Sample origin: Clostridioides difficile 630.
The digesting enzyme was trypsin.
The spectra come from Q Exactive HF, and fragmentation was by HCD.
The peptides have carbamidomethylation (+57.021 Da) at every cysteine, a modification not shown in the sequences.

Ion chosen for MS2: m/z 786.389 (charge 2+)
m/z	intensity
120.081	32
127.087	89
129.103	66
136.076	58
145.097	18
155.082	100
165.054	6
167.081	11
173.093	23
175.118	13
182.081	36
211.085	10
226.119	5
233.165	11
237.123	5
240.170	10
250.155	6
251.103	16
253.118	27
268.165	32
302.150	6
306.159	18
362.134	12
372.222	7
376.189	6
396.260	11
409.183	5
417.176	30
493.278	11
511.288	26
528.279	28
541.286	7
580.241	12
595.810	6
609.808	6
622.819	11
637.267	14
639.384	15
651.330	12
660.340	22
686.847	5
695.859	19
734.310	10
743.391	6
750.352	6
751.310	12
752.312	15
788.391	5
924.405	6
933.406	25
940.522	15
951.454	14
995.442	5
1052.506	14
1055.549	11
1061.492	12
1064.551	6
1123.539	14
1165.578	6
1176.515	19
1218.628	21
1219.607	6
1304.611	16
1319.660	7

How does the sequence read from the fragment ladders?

The precursor appears at m/z 786.389 with charge 2+; its neutral mass is 1570.763 Da.

y ladder, starting at 19.018 for water plus a proton, read from the C-terminus:
y1 182.081: +163.063 = Y
y2 253.118: +71.037 = A
y(n) 933.406: +680.288 = a gap (residues unknown)
y(n) 1061.492: +128.086 = K
y(n) 1176.515: +115.023 = D
y(n) 1304.611: +128.096 = K
Taking the last y ion from MH+ leaves 267.16 = a gap (residues unknown)

b ladder (N-terminus first), start = proton (1.007):
b2 155.082: +154.075 = possibly G + P (order not shown)
b3 268.165: +113.083 = L/I
b4 396.260: +128.095 = K
b5 511.288: +115.028 = D
b6 639.384: +128.096 = K
b(n) 940.522: +301.138 = a gap (residues unknown)
b(n) 1055.549: +115.027 = D
b(n) 1218.628: +163.079 = Y
b(n) 1319.660: +101.032 = T
Delta mass, final b ion to full peptide (MH+ minus water): 234.10 = possibly A + Y, or F + S, or H + P (order not shown)

Together the steps give [gap 154.075]LKDK[gap 301.138]DYTAY, with each open stretch written as its mass. Mass does not tell L from I, so L stands for either.

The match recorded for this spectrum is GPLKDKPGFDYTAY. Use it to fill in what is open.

GP accounts for the 154.075 gap (calc. 154.074).
PGF accounts for the 301.138 gap (calc. 301.143).
Its calculated mass is 1570.767 Da, and the precursor gives 1570.763.

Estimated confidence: 0.99
Peaks accounted for:
* 155.082 = b2
* 127.087 = a2
* 136.076 = Y immonium
* 182.081 = y1
* 268.165 = b3
* 120.081 = F immonium
* 417.176 = int PGFD
* 528.279 = b10^2
* 253.118 = y2
* 511.288 = b5
* 933.406 = y8
* 173.093 = int TA
* 660.340 = b12^2
* 1218.628 = b11
* 695.859 = b13^2
* 1176.515 = y10
* 145.097 = int TA-CO
* 1304.611 = y11
* 639.384 = b6
* 940.522 = b9
* 1061.492 = y9
* 651.330 = b12-H2O^2
* 580.241 = int PGFDY
* 1055.549 = b10
* 493.278 = b5-H2O
* 396.260 = b4
* 240.170 = a3
* 1319.660 = b12
* 372.222 = int KDK
* 609.808 = b11^2
* 302.150 = int PGF
* 250.155 = b3-H2O
* 686.847 = b13-H2O^2